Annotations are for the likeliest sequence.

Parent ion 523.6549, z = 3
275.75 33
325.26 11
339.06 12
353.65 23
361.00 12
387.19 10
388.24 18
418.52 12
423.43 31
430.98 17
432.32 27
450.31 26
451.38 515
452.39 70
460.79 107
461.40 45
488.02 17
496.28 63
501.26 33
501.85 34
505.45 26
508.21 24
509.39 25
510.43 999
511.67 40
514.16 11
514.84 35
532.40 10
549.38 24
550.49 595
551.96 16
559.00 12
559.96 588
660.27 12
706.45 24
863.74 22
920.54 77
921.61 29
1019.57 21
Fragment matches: y1 +K(+304.21) at 451.38 | y2 +V at 550.49 | y2 2+ at 275.75 | y4 +GV at 706.45 | y4 2+ at 353.65 | b5 2+ at 432.32 | b6 +G at 920.54 | b6 2+ at 460.79 | b7 +V at 1019.57 | b7 2+ at 510.43 | b8 2+ +V at 559.96 | b5-H2O 2+ at 423.43 | y1 iso1 at 452.39 | b6 iso1 at 921.61
Match: (+304.21)-TLNTEGVVK(+304.21) (99%)
Modifications: a TMTpro tag on the N-terminus and a TMTpro tag on K9
Molecular formula: C57[13C]14H123N13[15N]4O21
Precursor error: -0.1 ppm
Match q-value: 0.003
Taxon: Mus musculus

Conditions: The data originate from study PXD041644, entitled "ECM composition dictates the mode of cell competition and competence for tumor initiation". Organism(s): Mus musculus. The sample: material: dermis. Protease used: trypsin. Note that the data were acquired on Orbitrap Fusion Lumos with CID fragmentation. The fragment scans are low resolution (about ±0.5 m/z).